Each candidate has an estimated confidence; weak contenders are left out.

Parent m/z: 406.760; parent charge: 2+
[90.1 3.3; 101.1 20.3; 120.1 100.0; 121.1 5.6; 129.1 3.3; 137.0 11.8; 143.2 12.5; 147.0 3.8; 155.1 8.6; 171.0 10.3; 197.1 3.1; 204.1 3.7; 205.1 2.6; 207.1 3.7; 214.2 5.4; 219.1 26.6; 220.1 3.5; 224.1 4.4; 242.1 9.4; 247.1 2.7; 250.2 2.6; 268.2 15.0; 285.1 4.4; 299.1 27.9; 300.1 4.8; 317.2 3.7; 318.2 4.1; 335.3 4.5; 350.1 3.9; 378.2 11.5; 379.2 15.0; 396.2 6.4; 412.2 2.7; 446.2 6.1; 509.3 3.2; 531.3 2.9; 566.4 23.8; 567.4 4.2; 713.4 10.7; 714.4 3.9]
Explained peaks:
mz,ion
120.1,immonium F
137.0,y1-H2O
155.1,y1
219.1,a2
247.1,b2
250.2,y2-H2O
268.2,y2
378.2,y3-H2O
379.2,y3-NH3
396.2,y3
509.3,y4
566.4,y5
567.4,y5 isotope
713.4,y6
714.4,y6 isotope
ID: VFGIQLK(+8.01)
ID confidence: confident
Alternative assignments: none
Modified residues: a heavy SILAC label on K7 | Calculated mass: 811.5047 Da | Source protein: Melanoma-associated antigen D2 (MAGED2, Q9UNF1) | Protein's organism: Homo sapiens

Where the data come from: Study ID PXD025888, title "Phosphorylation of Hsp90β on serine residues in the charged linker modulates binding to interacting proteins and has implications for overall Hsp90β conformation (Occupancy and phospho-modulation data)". Sample origin: Homo sapiens. Source instrument: Orbitrap Fusion. Fragments were measured at unit resolution, so match them within 0.5 m/z.